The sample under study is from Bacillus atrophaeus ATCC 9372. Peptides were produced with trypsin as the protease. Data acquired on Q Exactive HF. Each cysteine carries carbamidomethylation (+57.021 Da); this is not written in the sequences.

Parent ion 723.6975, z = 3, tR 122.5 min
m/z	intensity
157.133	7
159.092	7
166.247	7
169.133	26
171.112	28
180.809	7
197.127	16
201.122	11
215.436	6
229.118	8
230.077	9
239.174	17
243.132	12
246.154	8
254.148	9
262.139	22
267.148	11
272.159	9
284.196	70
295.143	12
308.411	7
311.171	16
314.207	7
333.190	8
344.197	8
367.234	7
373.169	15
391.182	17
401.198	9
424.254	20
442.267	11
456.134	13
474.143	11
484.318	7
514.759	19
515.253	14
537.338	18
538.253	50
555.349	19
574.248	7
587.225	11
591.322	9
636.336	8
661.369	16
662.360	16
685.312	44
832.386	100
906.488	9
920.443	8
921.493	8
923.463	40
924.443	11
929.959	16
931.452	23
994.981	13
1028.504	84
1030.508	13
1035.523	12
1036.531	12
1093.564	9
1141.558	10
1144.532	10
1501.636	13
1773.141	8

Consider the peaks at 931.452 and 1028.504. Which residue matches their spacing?
The spacing of 97.052 matches proline (P), whose residue mass is 97.053.

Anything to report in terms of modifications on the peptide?
No.

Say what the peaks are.
mz,ion
262.139,y2 +DK
391.182,y3 +E
538.253,y4 +F
685.312,y5 +F
832.386,y6 +F
931.452,y7 +V
1028.504,y8 +P
514.759,y8++
1501.636,y12
171.112,b2 +GL
284.196,b3 +L
484.318,b5 +LS
555.349,b6 +A
1141.558,b11
373.169,y3-H2O
537.338,b6-H2O
169.133,int PV-CO
197.127,int PV
201.122,int LS
230.077,int DN
243.132,int IE
254.148,int LSA-H2O
267.148,int FF-CO
272.159,int LSA
295.143,int FF
314.207,int LLS
344.197,int PVF
474.143,int EDND

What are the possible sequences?
#1 GLLLSAIEDNDPVFFFEDK: secure, 99%

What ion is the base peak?
The m/z 832.386 peak is y6, meaning the last 6 residues (FFFEDK), charge 1+.

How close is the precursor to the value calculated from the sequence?
Compared with the calculated m/z (723.6965), the error amounts to +1.3 ppm.